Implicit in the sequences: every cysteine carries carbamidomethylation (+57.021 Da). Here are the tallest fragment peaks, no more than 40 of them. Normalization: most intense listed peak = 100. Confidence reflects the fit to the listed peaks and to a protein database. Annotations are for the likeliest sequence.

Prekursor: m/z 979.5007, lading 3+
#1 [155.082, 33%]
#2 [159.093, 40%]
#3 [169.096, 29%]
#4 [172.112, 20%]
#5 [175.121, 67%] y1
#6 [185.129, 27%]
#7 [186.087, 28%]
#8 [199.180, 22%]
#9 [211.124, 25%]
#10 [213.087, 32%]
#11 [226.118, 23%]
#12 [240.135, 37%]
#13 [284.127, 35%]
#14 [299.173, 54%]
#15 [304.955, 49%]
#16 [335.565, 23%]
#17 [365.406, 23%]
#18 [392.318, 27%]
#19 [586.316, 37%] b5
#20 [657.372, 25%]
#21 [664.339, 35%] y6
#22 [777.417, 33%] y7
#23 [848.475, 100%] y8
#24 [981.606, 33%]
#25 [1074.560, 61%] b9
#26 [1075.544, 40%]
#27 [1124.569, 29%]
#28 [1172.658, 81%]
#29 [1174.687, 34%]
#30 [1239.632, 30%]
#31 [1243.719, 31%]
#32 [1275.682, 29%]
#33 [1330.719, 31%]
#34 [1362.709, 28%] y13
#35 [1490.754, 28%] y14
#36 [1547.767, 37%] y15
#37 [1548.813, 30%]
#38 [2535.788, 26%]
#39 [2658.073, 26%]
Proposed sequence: TDQKLPDIYIAMGQTAENVAIMTGISR - 0.90
Modified residues: none | Molecular formula: C126H210N34O42S2 | Theoretical neutral mass: 2935.4783 Da | Error: +0.7 ppm | Backbone bonds with an ion: 9 of 26 | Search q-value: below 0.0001 | Measured neutral mass: 2935.480 Da | Residues whose order the peaks leave open: T1-L5, P6-Y9, I10-M12, T15-V19, M22-S26

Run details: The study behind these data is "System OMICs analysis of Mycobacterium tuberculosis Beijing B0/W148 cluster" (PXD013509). This one is from Mycobacterium tuberculosis. Sample details: material: cells; medium: Middlebrook 7H9 with OADC; extract: whole-cell lysate, in-gel trypsin digest. The protease used was trypsin. These spectra were measured on Q Exactive.